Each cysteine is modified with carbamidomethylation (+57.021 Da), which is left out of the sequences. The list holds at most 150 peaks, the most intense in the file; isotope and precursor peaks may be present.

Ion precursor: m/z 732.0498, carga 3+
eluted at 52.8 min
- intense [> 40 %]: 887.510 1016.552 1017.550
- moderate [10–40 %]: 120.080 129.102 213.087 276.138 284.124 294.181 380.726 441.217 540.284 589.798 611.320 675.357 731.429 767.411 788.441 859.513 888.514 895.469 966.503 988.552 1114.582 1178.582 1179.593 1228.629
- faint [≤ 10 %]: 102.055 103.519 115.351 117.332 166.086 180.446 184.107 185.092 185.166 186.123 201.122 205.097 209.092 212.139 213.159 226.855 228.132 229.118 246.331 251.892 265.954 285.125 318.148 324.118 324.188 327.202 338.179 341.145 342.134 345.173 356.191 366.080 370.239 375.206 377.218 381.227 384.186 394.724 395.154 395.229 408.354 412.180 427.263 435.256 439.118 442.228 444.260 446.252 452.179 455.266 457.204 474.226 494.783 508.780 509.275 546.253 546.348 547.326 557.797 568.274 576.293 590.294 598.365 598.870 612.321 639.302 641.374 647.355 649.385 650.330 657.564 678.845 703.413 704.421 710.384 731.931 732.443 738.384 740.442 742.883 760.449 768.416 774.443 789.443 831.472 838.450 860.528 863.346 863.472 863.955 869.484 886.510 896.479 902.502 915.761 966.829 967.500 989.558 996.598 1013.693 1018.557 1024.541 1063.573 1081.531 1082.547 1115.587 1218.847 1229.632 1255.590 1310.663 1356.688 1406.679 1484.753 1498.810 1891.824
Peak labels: 102.06 imm(E), 120.08 imm(F), 166.09 y1, 185.09 internal PD-CO, 185.17 internal VL-CO, 201.12 internal VE-CO, 205.10 b2, 213.09 internal PD, 213.16 internal VL, 228.13 internal AGV, 229.12 internal VE, 276.14 internal M(+15.99)K, 284.12 internal PDA, 285.13 internal PDA iso1, 294.18 y2, 318.15 internal AVM(+15.99), 327.20 internal GVAV, 338.18 b6²⁺, 341.15 internal PDAG, 375.21 internal VM(+15.99)K, 377.22 y3-CH4SO, 394.72 b7²⁺, 395.23 b7²⁺ iso1, 412.18 internal PDAGA, 435.26 b8-H2O²⁺, 441.22 y3, 444.26 b8²⁺, 508.78 b9²⁺, 540.28 y4, 547.33 y5-CH4SO, 557.80 y12-CH4SO²⁺, 576.29 b5, 589.80 y12²⁺, 590.29 y12²⁺ iso1, 611.32 y5, 612.32 y5 iso1, 650.33 b12²⁺, 675.36 b6, 678.85 b13²⁺, 703.41 y7-CH4SO, 704.42 y7-CH4SO iso1, 710.38 y6, 742.88 b15²⁺, 760.45 a7, 767.41 y7, 768.42 y7 iso1, 788.44 b7, 789.44 b7 iso1, 831.47 y9-CH4SO, 838.45 y8, 859.51 a8, 887.51 b8, 888.51 b8 iso1, 895.47 y9, 896.48 y9 iso1, 902.50 y10-CH4SO, 966.50 y10, 967.50 y10 iso1, 988.55 a9, 989.56 a9 iso1, 1016.55 b9, 1017.55 b9 iso1, 1018.56 b9 iso2, 1081.53 y11, 1114.58 y12-CH4SO, 1115.59 y12-CH4SO iso1, 1178.58 y12, 1179.59 y12 iso1, 1228.63 b11, 1229.63 b11 iso1, 1356.69 b13, 1484.75 b15
Putative peptide: FGSQRVLVEPDAGAGVAVM(+15.99)KF, 99%
PTMs: oxidation on M19 | Formula: C98H156N26O29S | Calculated mass: 2193.1252 Da | Mass error: +1.1 ppm | Intensity explained: 74% | Bond coverage: 17 of 20 | Protein: Enoyl-CoA delta isomerase 1, mitochondrial (ECI1, P42126) | Residues: 42-62 | Organism: Homo sapiens | Precursor neutral mass: 2193.128 Da | Residues whose order the peaks leave open: F1-G2, S3-R5

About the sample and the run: The sample analysed here came from Homo sapiens. The technique used to fragment the peptides was HCD.